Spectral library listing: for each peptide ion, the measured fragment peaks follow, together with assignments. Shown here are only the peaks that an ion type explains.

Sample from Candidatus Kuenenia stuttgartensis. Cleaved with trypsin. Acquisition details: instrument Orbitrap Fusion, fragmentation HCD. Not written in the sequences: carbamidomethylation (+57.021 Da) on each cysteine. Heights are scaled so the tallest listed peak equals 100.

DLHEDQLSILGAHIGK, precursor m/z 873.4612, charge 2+
129.10;24.3 [y1-H2O]
317.22;36.8 [y3]
366.18;83.0 [b3]
454.28;35.3 [y4]
495.22;40.3 [b4]
582.34;44.6 [y6]
610.25;37.3 [b5]
695.42;42.3 [y7]
715.36;66.5 [b13^2+]
738.31;46.3 [b6]
759.41;100.0 [y14^2+]
851.39;33.8 [b7]
864.46;25.0 [prec-H2O^2+]
895.54;56.9 [y9]
1008.62;28.4 [y10]
1033.50;25.8 [b9-H2O]
1164.59;22.1 [b10]
1251.71;54.2 [y12]
1292.65;33.4 [b12]
1380.76;63.4 [y13]
Estimated confidence: 99%

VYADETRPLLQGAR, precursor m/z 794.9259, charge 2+
136.08;14.1 [imm(Y)]
175.12;31.2 [y1]
235.15;31.1 [a2]
263.14;24.1 [b2]
286.15;7.3 [y3-NH3]
303.18;5.7 [y3]
350.14;4.8 [int YAD]
431.24;7.6 [y4]
455.78;5.5 [y8^2+]
506.31;68.6 [y9^2+]
544.32;5.2 [y5]
561.83;7.5 [y10-H2O^2+]
570.83;100.0 [y10^2+]
619.83;5.0 [y11-NH3^2+]
628.34;6.1 [y11^2+]
635.33;4.8 [b11-NH3^2+]
663.86;7.5 [y12^2+]
737.43;5.4 [y7-NH3]
754.46;68.8 [y7]
785.93;29.0 [prec-H2O^2+]
835.40;25.1 [b7]
893.54;7.1 [y8-NH3]
994.58;14.2 [y9-NH3]
1045.54;6.3 [b9]
1123.63;9.3 [y10-NH3]
1158.62;11.2 [b10]
1238.66;18.0 [y11-NH3]
1286.68;9.6 [b11]
1309.69;31.8 [y12-NH3]
1343.70;4.8 [b12]
1386.74;11.1 [a13]
1414.74;21.2 [b13]
Estimated confidence: 99%

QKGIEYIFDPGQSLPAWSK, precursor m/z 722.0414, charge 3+
120.08;29.0 [imm(F)]
129.10;7.4 [y1-H2O]
136.08;11.0 [imm(Y)]
155.08;6.8 [int PG]
159.09;7.8 [imm(W)]
201.12;8.2 [int SL]
234.15;14.1 [y2]
239.15;5.7 [b2-H2O]
240.14;7.4 [b2-NH3]
249.16;6.6 [int YI-CO]
263.10;10.1 [int FD]
277.16;6.0 [int YI]
283.14;23.4 [int PGQ]
355.18;8.5 [int PAW]
370.17;6.2 [int PGQS]
420.23;16.3 [y3]
449.75;6.4 [y8-H2O^2+]
483.26;5.8 [int PGQSL]
491.26;5.9 [y4]
527.28;8.9 [y10-NH3^2+]
535.79;41.9 [y10^2+]
539.28;7.0 [b5-NH3]
588.32;100.0 [y5]
701.36;11.5 [b6-H2O]
701.40;16.0 [y6]
702.35;11.4 [b6-NH3]
719.38;16.0 [b6]
788.43;38.4 [y7]
814.45;12.2 [b7-H2O]
815.43;11.8 [b7-NH3]
832.46;13.2 [b7]
899.47;6.0 [y8-NH3]
916.49;8.4 [y8]
956.49;5.6 [y9-NH3]
973.51;27.2 [y9]
1070.57;43.8 [y10]
1076.54;10.0 [b9-H2O]
1077.54;12.8 [b9-NH3]
1094.56;16.8 [b9]
1185.60;7.1 [y11]
Estimated confidence: 99%

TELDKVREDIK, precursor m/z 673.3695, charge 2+
129.10;19.1 [y1-H2O]
130.09;8.9 [y1-NH3]
147.11;24.3 [y1]
203.10;22.8 [a2]
231.10;41.0 [b2]
242.19;6.2 [y2-H2O]
244.13;2.6 [int DK]
260.20;63.4 [y2]
344.18;3.8 [b3]
357.21;1.9 [y3-H2O]
375.23;3.4 [y3]
444.27;7.1 [y7^2+]
459.21;7.6 [b4]
500.25;1.4 [int VRED]
501.79;4.5 [y8^2+]
504.27;2.2 [y4]
534.77;1.9 [b9-H2O^2+]
543.78;32.6 [b9^2+]
549.32;2.5 [y9-H2O^2+]
558.33;30.7 [y9^2+]
587.31;1.5 [b5]
600.32;9.9 [b10^2+]
613.84;3.1 [y10-H2O^2+]
622.85;7.3 [y10^2+]
642.36;2.7 [y5-H2O]
660.37;10.3 [y5]
664.37;24.5 [prec-H2O^2+]
668.37;1.6 [b6-H2O]
686.38;3.8 [b6]
741.43;4.6 [y6-H2O]
759.44;17.0 [y6]
842.48;3.2 [b7]
869.53;1.9 [y7-H2O]
887.54;21.7 [y7]
971.52;3.5 [b8]
984.55;2.6 [y8-H2O]
1002.56;25.1 [y8]
1068.54;3.4 [b9-H2O]
1069.53;2.8 [b9-NH3]
1086.55;100.0 [b9]
1097.64;2.6 [y9-H2O]
1115.65;23.8 [y9]
1171.64;2.2 [a10]
1199.63;17.3 [b10]
Estimated confidence: 99%

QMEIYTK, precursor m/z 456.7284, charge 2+
129.10;71.7 [y1-H2O]
130.09;41.0 [y1-NH3]
136.08;54.5 [imm(Y)]
147.11;79.6 [y1]
215.14;14.5 [int EI-CO]
230.15;25.2 [y2-H2O]
232.11;8.3 [a2]
233.10;8.7 [int ME-CO]
237.12;12.9 [int YT-CO]
242.10;32.5 [b2-H2O]
243.08;28.8 [b2-NH3]
243.14;12.7 [int EI]
248.16;99.9 [y2]
260.11;4.8 [b2]
261.09;12.3 [int ME]
265.12;16.3 [int YT]
277.16;7.1 [int IY]
371.14;55.8 [b3-H2O]
372.12;26.3 [b3-NH3]
374.18;5.3 [int MEI]
388.19;5.0 [int EIY-H2O]
393.22;13.5 [y3-H2O]
406.20;4.6 [int EIY]
411.23;100.0 [y3]
447.73;68.1 [prec-H2O^2+]
484.22;63.1 [b4-H2O]
485.21;5.1 [b4-NH3]
506.30;4.6 [y4-H2O]
524.31;40.4 [y4]
635.34;35.9 [y5-H2O]
647.29;29.8 [b5-H2O]
653.35;65.3 [y5]
784.40;11.0 [y6]
Estimated confidence: 99%

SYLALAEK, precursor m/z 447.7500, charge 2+
129.10;4.7 [y1-H2O]
130.09;2.3 [y1-NH3]
136.08;15.8 [imm(Y)]
147.11;6.7 [y1]
157.13;4.3 [int LA-CO]
185.13;11.5 [int LA]
201.09;2.9 [int AE]
223.11;100.0 [a2]
251.10;15.7 [b2]
256.17;5.1 [int ALA]
258.15;8.5 [y2-H2O]
276.16;9.7 [y2]
298.21;7.7 [int LAL]
314.17;3.7 [int LAE]
347.19;16.5 [y3]
364.19;2.1 [b3]
369.25;3.1 [int LALA]
385.21;5.1 [int ALAE]
460.28;12.4 [y4]
531.32;23.6 [y5]
644.40;35.4 [y6]
807.47;1.4 [y7]
Estimated confidence: 99%